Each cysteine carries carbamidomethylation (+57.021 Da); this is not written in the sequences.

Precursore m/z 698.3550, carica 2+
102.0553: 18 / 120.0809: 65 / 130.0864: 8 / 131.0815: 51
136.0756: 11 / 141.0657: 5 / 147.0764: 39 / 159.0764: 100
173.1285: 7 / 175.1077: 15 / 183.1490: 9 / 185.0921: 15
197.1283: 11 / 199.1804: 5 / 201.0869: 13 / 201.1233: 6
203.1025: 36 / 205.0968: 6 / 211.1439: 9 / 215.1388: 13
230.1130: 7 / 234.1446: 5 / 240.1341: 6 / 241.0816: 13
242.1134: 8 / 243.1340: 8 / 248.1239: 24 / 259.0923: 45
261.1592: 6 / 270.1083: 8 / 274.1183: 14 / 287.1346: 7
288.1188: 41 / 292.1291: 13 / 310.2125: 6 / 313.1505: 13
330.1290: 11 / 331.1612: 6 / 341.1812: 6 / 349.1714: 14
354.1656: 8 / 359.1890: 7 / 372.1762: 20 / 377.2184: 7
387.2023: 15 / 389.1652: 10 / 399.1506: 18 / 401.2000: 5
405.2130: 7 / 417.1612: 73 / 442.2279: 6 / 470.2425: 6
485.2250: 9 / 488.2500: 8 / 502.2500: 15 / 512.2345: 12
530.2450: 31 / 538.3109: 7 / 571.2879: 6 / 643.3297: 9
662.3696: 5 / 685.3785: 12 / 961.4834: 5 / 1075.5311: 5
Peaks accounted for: 147.0764 = y2; 248.1239 = y3; 349.1714 = y4; 159.0764 = b2; 288.1188 = b3; 417.1612 = b4; 530.2450 = b5; 643.3297 = b6; 230.1130 = y3-H2O; 331.1612 = y4-H2O; 141.0657 = b2-H2O; 270.1083 = b3-H2O; 399.1506 = b4-H2O; 512.2345 = b5-H2O; 131.0815 = a2; 389.1652 = a4; 502.2500 = a5; 173.1285 = int(SI-CO); 175.1077 = int(TT-CO); 185.0921 = int(TT-H2O); 197.1283 = int(IT-H2O); 201.0869 = int(AE); 201.1233 = int(SI); 203.1025 = int(TT); 205.0968 = int(FG); 215.1388 = int(IT); 241.0816 = int(EE-H2O); 243.1340 = int(EI); 259.0923 = int(EE); 261.1592 = int(IF); 274.1183 = int(FGS-H2O); 292.1291 = int(FGS); 330.1290 = int(AEE); 354.1656 = int(EEI-H2O); 372.1762 = int(EEI); 405.2130 = int(IFGS); 102.0553 = imm E; 120.0809 = imm F
Sequences that fit:
1) SAEEIIFGSITTGA (prob. 0.99)
Modified residues: none
Monoisotopic mass: 1394.6929 Da
Mass error: +1.8 ppm
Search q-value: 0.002
Termini: one end was not made by the enzyme
Residues the ladder does not order: S1-A2, F7-I10, G13-A14

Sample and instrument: Taxonomy: Synechococcus elongatus PCC 7942 = FACHB-805. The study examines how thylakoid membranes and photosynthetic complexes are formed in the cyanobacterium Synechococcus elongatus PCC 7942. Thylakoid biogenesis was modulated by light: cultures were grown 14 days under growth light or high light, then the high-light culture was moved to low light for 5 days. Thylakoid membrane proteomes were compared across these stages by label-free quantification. Sample details: strain: PCC 7942; material: isolated thylakoid membranes; genotype: wild type; medium: BG11; treatment: growth light (40 µmol photons m-2 s-1); time: 14 days. Enzyme used for proteolysis: trypsin. The instrument in this experiment was Q Exactive.